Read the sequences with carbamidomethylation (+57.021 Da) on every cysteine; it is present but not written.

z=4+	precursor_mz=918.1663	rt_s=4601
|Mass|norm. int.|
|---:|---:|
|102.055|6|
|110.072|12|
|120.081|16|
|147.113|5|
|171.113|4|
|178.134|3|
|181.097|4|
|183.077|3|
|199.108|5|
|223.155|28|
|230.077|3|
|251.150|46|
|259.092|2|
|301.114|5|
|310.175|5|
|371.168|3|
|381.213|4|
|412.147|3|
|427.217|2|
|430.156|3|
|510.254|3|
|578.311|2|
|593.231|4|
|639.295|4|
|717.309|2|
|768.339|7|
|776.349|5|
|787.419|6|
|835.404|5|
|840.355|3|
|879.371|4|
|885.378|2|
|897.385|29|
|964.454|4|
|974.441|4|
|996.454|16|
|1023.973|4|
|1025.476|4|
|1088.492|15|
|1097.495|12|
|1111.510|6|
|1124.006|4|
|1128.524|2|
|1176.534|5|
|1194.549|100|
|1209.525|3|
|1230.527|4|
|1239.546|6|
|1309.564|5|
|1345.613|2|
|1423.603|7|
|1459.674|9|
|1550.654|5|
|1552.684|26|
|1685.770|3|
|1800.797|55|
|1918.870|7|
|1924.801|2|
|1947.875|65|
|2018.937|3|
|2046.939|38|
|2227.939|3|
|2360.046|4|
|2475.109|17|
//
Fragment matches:
y10: 1194.549
b16: 1947.875
b15: 1800.797
b2: 251.150
b17: 2046.939
y7: 897.385
a2: 223.155
y8: 996.454
Imm-F: 120.081
b18++: 1088.492
Imm-H: 110.072
y9: 1097.495
b12: 1459.674
y6: 768.339
y12: 1423.603
Imm-E: 102.055
b9: 1111.510
y1: 147.113
int. AND: 301.114
y10-H2O: 1176.534
int. PT: 199.108
y2: 310.175
b7: 835.404
y11: 1309.564
b8: 964.454
b19++: 1124.006
b16++: 974.441
b17++: 1023.973
y7-H2O: 879.371
int. PT-CO: 171.113
int. PT-H2O: 181.097
y3: 381.213
y5: 639.295
b14: 1685.770
int. ND: 230.077
int. EAND: 430.156
a17: 2018.937
y4: 510.254
int. PTVE: 427.217
b5: 578.311
int. PEDFVE: 717.309
int. EE: 259.092
b11: 1345.613
Assignment: HLPMVQEEFPHNPEDFVEANDPTVEEEEAYK (confident)
PTMs: none; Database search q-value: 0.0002; Precursor neutral mass: 3668.636 Da

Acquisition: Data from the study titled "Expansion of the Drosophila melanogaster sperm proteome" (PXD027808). The sample derives from Drosophila melanogaster. Sperm in LDS buffer with reducing agent, 1D SDS-PAGE, in-gel trypsin digestion; nano C18 EASY-spray column, 120 min acetonitrile gradient; Q Exactive, data-dependent Top 20 MS/MS. Recorded for this sample: strain: w1118; material: sperm from seminal vesicles; time: 7 days old; medium: cornmeal medium. Cleaved with trypsin. Instrument for these spectra: Q Exactive.